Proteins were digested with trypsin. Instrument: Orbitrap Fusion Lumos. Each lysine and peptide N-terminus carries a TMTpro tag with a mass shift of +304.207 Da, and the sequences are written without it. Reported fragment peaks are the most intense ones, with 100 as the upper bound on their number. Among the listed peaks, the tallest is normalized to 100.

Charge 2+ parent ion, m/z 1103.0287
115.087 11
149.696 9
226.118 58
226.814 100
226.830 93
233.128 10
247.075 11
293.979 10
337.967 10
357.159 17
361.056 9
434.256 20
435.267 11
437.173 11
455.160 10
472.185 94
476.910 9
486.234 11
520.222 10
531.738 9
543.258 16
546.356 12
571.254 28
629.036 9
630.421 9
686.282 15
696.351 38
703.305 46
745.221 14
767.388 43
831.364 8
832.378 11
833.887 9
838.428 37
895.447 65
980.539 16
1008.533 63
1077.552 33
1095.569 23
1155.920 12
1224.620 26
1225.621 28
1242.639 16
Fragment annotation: 703.31 = y6, 434.26 = b1 +E, 696.35 = b3 +FD, 767.39 = b4 +A, 838.43 = b5 +A, 895.45 = b6 +G, 1008.53 = b7 +I, 1095.57 = b8 +S, 1242.64 = b9 +F, 686.28 = y6-NH3, 1077.55 = b8-H2O, 1224.62 = b9-H2O, 980.54 = a7, 357.16 = PQM internal, 472.19 = PQMD internal, 486.23 = PYPQ internal, 520.22 = YPQM internal, 571.25 = PQMDV internal, 1225.62 = b9-H2O iso1
Interpretation: EFDAAGISFPYPQMDVN [99%]
PTMs: only the fixed ones
Precursor mass error: +0.4 ppm